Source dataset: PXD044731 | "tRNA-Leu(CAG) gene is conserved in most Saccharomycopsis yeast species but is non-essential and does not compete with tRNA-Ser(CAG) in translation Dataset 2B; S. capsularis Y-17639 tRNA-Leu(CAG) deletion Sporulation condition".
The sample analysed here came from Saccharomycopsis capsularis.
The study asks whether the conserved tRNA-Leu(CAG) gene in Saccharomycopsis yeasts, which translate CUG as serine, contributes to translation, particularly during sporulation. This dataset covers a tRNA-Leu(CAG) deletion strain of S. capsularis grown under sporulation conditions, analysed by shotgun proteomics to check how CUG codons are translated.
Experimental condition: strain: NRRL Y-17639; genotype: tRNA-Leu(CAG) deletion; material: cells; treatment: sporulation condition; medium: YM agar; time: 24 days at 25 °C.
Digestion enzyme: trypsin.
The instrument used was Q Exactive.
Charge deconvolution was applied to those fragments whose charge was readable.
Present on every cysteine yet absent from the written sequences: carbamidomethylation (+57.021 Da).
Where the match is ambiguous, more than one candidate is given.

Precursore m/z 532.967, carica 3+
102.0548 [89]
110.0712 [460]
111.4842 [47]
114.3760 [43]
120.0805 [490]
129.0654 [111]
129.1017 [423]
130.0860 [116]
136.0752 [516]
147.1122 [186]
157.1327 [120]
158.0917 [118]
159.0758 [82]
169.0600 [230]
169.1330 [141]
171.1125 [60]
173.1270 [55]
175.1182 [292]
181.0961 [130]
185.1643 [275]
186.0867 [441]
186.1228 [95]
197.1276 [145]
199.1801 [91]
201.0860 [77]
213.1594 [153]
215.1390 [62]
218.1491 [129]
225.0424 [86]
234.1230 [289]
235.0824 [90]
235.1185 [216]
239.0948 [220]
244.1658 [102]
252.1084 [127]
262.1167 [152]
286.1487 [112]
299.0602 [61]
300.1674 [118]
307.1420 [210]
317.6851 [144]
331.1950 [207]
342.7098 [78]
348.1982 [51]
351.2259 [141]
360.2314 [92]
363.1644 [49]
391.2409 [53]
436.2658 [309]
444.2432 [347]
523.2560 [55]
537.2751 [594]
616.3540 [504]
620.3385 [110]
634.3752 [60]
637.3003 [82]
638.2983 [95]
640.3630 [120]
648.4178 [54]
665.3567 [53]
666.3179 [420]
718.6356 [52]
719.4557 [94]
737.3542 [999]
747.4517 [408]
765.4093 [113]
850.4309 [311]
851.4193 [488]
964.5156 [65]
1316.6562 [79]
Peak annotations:
175.12,y1
537.28,y4
666.32,y5
737.35,y6
850.43,y7
186.12,b2
436.27,b4
317.69,b6++
747.45,b7
158.09,y1-NH3
286.15,y2-NH3
616.35,b6-H2O
719.46,a7
171.11,internal GI
197.13,internal TI-H2O
201.09,internal AE
215.14,internal TI
235.12,internal HP
363.16,internal SFQ
102.05,immonium E
110.07,immonium H
120.08,immonium F
ID: KGIHPTIIAESFQR
Confidence in the match: 99%
Modifications: none
Calculated mass: 1595.8784 Da
Share of listed intensity explained: 46%
Bond coverage: 8 of 13
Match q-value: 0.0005
Precursor neutral mass: 1595.879 Da
Order not shown by the fragments: K1-G2, I3-H4, P5-T6, S11-Q13